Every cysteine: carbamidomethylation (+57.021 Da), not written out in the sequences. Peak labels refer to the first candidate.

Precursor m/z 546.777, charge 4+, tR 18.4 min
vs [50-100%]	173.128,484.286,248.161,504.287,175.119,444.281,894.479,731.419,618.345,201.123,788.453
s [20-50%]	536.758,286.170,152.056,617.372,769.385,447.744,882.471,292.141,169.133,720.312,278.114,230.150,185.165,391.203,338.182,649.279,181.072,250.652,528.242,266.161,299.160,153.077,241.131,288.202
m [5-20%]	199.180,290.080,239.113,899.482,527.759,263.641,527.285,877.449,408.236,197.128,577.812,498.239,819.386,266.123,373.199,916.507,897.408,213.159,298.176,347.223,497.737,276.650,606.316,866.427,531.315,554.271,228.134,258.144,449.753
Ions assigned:
y2	248.161
y3	347.223
y4	444.281
y5	531.315
y5^2+	266.161
y6	618.345
y8	788.453
y9	916.507
y10^2+	527.285
y11^2+	577.812
b1	181.072
b3	408.236
y2-H2O	230.150
y9-NH3	899.482
y9-H2O^2+	449.753
b2-NH3	292.141
b4-NH3	554.271
a1	153.077
int GLS	258.144
int PVT	298.176
int VTH	338.182
Top hit: [+43.0058]-HKVYACEVTHQGLSSPVTK [near certain]
Modified residues: carbamylation on the N-terminus
Elemental formula: C94H150N28O30S
Theoretical neutral mass: 2183.0793 Da
Share of listed intensity explained: 30%
Cleavages seen: 11 of 18
Observed mass: 2183.079 Da

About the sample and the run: Taxonomy: Homo sapiens. Sample conditions: material: lung tissue; clinical group: adjacent non-tumor lung; method: label-free LC-MS/MS, Q Exactive, basic reversed-phase fractionation; fraction: bRPLC fraction 05. Digestion protease: trypsin. The fragments were produced by HCD.